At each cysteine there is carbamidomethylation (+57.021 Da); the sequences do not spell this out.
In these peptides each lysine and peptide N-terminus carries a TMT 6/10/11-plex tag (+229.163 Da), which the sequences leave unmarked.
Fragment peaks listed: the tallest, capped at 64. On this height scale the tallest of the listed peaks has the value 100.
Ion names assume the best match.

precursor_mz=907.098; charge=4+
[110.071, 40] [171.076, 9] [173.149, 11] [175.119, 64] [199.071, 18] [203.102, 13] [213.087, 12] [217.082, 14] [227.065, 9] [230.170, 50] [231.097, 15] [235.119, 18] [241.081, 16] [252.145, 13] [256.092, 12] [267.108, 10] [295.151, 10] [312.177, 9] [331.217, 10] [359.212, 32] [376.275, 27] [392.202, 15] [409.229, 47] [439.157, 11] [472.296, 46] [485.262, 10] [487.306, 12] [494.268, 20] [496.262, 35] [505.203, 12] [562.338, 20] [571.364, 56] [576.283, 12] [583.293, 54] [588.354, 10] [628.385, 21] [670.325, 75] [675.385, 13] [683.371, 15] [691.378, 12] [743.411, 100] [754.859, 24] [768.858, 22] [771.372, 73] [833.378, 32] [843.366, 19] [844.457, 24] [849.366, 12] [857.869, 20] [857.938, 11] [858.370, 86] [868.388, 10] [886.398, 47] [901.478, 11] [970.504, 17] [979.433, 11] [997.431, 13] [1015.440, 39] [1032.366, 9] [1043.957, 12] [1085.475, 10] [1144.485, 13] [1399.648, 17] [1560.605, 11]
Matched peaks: {"y1": 175.119, "y2": 312.177, "y3": 409.229, "y4": 496.262, "y5": 583.293, "y6": 670.325, "y7": 771.372, "y8": 886.398, "y9": 1015.440, "y10": 1144.485, "b1": 359.212, "b2": 472.296, "b3": 571.364, "b4": 628.385, "b5": 743.411, "b6": 844.457, "b7": 901.478, "y2-NH3": 295.151, "y3-NH3": 392.202, "y8-H2O": 868.388, "y9-H2O": 997.431, "b8-H3PO4": 970.504, "b12-H3PO4": 1399.648, "b13-H3PO4²⁺": 768.858, "b14-H3PO4²⁺": 833.378, "a1": 331.217, "int(DT-H2O)": 199.071, "int(DT)": 217.082, "int(PH)": 235.119, "int(HE)": 267.108, "int(EGDH)": 439.157, "immonium H": 110.071, "cleaved tag": 230.170}
Putative IDs:
1) ELVGDTGS[Phospho]QEGDHEPSGS[Phospho]ET[Phospho]EEDTSSSPHR	0.35
2) ELVGDTGS[Phospho]QEGDHEPS[Phospho]GS[Phospho]ETEEDTSSSPHR	0.35
3) ELVGDTGS[Phospho]QEGDHEPS[Phospho]GSET[Phospho]EEDTSSSPHR	0.25
Source protein: Small integral membrane protein 13 (SMIM13, P0DJ93); Position in protein: 43-72

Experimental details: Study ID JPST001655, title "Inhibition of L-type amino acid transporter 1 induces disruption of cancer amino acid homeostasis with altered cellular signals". Organism(s): Homo sapiens. The sample: material: biliary tract cancer cells; strain: KKU-100; time: 15 min; extract: Fe(III)-IMAC phosphopeptide enrichment. The peptides come from proteins digested with trypsin. Which instrument? Q Exactive.